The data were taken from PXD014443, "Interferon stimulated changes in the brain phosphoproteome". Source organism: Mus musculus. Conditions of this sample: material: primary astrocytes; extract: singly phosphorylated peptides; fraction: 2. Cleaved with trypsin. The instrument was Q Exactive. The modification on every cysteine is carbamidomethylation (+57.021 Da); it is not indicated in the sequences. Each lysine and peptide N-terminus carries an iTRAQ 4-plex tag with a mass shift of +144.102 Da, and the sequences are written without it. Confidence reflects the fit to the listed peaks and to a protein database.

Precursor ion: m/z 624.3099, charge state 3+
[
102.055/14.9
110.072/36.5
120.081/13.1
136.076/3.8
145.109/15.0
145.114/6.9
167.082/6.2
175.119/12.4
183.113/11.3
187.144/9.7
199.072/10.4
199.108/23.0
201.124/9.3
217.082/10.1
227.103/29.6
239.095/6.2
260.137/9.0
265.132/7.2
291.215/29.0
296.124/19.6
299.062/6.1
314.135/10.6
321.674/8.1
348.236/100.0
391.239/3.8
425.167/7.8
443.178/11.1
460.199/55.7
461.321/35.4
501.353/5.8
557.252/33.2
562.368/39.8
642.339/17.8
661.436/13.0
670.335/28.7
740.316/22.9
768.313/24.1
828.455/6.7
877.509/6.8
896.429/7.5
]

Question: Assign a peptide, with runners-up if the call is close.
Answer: DMS[+79.9663]PLPESEVTLGK [0.99]

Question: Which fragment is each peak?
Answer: 102.055 is E immonium | 145.109 is intact tag | 183.113 is internal VT-H2O | 199.072 is internal ES-H2O | 199.108 is internal PE-CO | 201.124 is internal VT | 217.082 is internal ES | 227.103 is internal PE | 260.137 is b1 | 291.215 is y1 | 296.124 is internal PES-H2O | 314.135 is internal PES | 348.236 is y2 | 443.178 is internal PESE | 460.199 is b3-H3PO4 | 461.321 is y3 | 557.252 is b4-H3PO4 | 562.368 is y4 | 661.436 is y5 | 670.335 is b5-H3PO4 | 740.316 is a5 | 768.313 is b5 | 877.509 is y7 | 896.429 is b7-H3PO4

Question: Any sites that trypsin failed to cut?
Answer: None.

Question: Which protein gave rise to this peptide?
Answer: Microtubule-associated protein 4 (Map4, P27546), residues 473 to 486.

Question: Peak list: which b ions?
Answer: b1 and b5.